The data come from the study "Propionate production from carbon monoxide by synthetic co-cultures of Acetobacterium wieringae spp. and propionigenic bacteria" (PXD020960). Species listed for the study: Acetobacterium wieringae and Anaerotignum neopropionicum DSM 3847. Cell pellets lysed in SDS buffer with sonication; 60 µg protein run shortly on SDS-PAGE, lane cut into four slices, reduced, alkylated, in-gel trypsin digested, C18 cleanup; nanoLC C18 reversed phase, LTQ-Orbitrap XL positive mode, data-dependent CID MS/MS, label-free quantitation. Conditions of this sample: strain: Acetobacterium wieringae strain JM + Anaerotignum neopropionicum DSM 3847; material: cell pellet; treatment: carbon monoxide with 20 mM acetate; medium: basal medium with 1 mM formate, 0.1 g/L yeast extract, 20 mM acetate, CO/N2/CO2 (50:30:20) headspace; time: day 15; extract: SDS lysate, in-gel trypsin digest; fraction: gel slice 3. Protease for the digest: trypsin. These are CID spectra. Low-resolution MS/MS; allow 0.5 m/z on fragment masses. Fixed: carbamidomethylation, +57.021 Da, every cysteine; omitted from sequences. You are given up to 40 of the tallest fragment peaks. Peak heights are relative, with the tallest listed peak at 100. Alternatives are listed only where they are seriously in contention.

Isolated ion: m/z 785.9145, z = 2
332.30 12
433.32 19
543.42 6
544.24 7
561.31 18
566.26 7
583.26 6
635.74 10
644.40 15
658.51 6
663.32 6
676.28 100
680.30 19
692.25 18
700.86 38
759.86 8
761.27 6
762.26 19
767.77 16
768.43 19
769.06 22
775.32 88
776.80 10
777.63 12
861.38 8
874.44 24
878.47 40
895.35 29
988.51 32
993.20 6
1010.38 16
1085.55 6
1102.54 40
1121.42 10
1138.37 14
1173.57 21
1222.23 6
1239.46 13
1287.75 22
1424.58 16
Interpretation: VAINANNVVDQTGQK - near certain
Elemental formula: C65H111N21O24
Theoretical neutral mass: 1569.8111 Da
Termini: one end was not made by the enzyme
Stretches of unproven order: V1-A2, G13-Q14
Peak annotations:
332.30	y(3)
433.32	y(4)
561.31	y(5)
676.28	y(6)
775.32	y(7)
874.44	y(8)
988.51	y(9)
1102.54	y(10)
1173.57	y(11)
1287.75	y(12)
644.40	y(12) 2+
700.86	y(13) 2+
583.26	b(6)
895.35	b(9)
1010.38	b(10)
1138.37	b(11)
1239.46	b(12)
1424.58	b(14)
544.24	y(5)-NH3
658.51	y(6)-H2O
1085.55	y(10)-NH3
566.26	b(6)-NH3
680.30	b(7)-NH3
878.47	b(9)-NH3
1121.42	b(11)-NH3
768.43	a(8)
776.80	precursor-H2O 2+